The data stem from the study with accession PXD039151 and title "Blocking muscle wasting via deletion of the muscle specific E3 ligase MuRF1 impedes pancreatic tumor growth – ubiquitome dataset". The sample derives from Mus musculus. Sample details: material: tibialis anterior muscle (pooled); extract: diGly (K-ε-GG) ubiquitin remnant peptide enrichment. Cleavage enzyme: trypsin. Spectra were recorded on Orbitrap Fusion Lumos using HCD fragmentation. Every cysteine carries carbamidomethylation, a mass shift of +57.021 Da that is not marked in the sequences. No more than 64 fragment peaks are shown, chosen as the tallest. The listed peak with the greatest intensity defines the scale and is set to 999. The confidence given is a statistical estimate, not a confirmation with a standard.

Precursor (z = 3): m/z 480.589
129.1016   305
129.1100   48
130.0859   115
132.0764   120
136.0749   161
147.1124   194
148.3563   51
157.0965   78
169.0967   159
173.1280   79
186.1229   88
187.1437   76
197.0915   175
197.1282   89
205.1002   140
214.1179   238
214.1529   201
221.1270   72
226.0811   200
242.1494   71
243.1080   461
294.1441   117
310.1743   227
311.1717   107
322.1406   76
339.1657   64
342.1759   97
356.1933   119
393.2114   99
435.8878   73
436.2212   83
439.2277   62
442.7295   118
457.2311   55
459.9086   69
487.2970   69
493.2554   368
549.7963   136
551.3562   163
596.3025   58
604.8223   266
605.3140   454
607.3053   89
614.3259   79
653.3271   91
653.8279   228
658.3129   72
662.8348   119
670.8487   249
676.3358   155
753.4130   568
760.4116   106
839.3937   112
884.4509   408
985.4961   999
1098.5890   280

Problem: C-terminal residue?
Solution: K, that is, lysine.

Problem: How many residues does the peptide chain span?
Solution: Peptide length = 12 residues.

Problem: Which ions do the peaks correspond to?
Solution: y1+ = 147.1124 | y2+ = 310.1743 | y4+ = 551.3562 | y6+ = 753.4130 | y7+ = 884.4509 | y7++ = 442.7295 | y8+ = 985.4961 | y8++ = 493.2554 | y9+ = 1098.5890 | y9++ = 549.7963 | y11++ = 670.8487 | b2+ = 214.1179 | b3+ = 342.1759 | y1-H2O+ = 129.1016 | y1-NH3+ = 130.0859 | y10-H2O++ = 604.8223 | y10-NH3++ = 605.3140 | b2-NH3+ = 197.0915 | a2+ = 186.1229 | int. QI-CO = 214.1529 | int. QI = 242.1494 | int. NQ = 243.1080 | int. NQI = 356.1933 | immonium Y = 136.0749

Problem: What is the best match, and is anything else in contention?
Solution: VNQITMSDKLYK, near certain, 99%